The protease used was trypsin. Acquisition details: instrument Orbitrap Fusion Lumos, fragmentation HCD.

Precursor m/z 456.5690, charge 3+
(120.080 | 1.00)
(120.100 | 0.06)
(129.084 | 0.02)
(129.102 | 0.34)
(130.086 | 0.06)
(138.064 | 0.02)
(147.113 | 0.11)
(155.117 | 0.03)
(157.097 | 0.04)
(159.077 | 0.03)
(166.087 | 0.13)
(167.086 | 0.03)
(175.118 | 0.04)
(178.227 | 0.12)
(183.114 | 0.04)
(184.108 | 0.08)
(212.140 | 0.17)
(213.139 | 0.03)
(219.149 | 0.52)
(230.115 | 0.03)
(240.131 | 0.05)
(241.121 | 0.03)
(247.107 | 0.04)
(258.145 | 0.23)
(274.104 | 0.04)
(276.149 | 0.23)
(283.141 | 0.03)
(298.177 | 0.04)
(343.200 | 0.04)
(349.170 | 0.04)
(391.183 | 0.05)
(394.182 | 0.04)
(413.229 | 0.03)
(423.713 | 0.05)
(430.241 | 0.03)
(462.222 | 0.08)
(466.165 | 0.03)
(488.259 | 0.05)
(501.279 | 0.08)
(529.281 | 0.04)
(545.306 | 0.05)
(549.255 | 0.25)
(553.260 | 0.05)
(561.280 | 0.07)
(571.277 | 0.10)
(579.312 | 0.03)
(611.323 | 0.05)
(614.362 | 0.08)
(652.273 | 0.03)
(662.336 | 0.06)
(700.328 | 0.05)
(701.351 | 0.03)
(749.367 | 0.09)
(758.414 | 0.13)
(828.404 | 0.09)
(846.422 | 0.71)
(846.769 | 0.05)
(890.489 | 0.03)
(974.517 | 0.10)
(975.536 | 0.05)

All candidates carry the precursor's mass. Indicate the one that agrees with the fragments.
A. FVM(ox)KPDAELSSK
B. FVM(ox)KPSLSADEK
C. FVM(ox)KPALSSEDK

The answer is B.

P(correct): 0.99
Labelled peaks:
* 120.08 = immonium F
* 846.42 = y8
* 219.15 = a2
* 129.10 = y1-18
* 549.26 = y5
* 258.15 = y2-18
* 147.11 = y1
* 974.52 = y9
* 571.28 = int. PSLSAD
* 828.40 = y8-18
* 749.37 = y7
* 462.22 = y4
* 561.28 = y10^2+
* 662.34 = y6
* 130.09 = y1-17
* 391.18 = y3
* 423.71 = y8^2+
* 298.18 = int. PSL
* 529.28 = y10-64^2+
* 394.18 = b3
* 274.10 = int. SAD
* 159.08 = int. SA